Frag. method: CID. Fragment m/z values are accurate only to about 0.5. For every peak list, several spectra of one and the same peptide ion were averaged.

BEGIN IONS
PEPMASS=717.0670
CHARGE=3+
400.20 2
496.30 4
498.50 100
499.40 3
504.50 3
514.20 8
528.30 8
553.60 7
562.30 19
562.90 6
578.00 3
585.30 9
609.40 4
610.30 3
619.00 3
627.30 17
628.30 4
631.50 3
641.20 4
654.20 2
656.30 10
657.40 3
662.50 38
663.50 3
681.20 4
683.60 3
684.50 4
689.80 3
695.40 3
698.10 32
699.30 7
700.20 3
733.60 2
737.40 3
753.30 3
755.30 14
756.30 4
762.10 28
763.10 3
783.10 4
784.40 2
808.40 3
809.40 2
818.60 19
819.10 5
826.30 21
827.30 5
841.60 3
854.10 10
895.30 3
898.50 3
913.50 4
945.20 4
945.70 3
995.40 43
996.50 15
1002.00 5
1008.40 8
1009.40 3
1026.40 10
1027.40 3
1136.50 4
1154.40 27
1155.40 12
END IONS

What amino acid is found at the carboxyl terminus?
It is lysine (K).

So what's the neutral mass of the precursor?
The neutral mass is 2148.179 Da, from (m/z − 1.00728) × 3.

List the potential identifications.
{"LSELALGAASLQPGGQAPDILK": "very high, 99%"}

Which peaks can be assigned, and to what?
498.50 [y10²⁺]; 995.40 [y10]; 662.50 [y13²⁺]; 698.10 [y14²⁺]; 762.10 [y16²⁺]; 1154.40 [b12]; 826.30 [b9]; 818.60 [y17²⁺]; 562.30 [y11²⁺]; 627.30 [b6]; 996.50 [y10+i]; 755.30 [b8]; 1155.40 [b12+i]; 1026.40 [b11]; 656.30 [y6]; 854.10 [y18²⁺]; 585.30 [y5]; 514.20 [b5]; 827.30 [b9+i]; 913.50 [b10]; 1136.50 [b12-H2O]; 756.30 [b8+i]; 628.30 [b6+i]; 1027.40 [b11+i]; 898.50 [y9]; 657.40 [y6+i]; 784.40 [y7]

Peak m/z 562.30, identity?
The peak at m/z 562.30 belongs to y11²⁺, i.e. the last 11 residues (QPGGQAPDILK), charge 2+.

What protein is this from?
Sodium-dependent phosphate transport protein 2C (Slc34a3, Q8K4R8), residues 218 to 239.